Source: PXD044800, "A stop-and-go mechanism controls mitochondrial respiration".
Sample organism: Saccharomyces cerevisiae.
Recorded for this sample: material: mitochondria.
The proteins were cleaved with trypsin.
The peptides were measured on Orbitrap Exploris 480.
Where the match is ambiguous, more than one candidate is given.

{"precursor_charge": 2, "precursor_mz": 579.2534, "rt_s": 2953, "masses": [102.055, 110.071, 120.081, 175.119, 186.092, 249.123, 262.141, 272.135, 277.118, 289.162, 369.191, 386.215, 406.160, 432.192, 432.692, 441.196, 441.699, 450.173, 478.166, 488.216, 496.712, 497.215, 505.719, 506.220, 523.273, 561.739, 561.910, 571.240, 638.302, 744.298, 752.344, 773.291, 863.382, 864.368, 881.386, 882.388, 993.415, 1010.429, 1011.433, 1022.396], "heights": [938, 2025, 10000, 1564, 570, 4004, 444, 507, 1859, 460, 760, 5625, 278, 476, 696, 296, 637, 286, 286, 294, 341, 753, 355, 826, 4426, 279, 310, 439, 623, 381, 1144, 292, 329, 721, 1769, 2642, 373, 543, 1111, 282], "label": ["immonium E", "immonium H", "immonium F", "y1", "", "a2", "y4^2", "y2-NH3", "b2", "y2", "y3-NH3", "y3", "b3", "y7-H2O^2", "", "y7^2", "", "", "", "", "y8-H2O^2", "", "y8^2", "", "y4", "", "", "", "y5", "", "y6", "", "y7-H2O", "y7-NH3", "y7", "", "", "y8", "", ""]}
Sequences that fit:
1) FEENDHPNR - 0.99
Mods: none | Molecular formula: C48H68N16O18 | Monoisotopic mass: 1156.4897 Da | Mass error: +2.2 ppm | Share of listed intensity explained: 79% | Bond coverage: 8 of 8 | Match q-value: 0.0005 | Protein match: Cytochrome b-c1 complex subunit 1, mitochondrial (COR1, P07256) | Residues: 151-159 | Organism: Saccharomyces cerevisiae | Neutral mass: 1156.492 Da | Order not shown by the fragments: none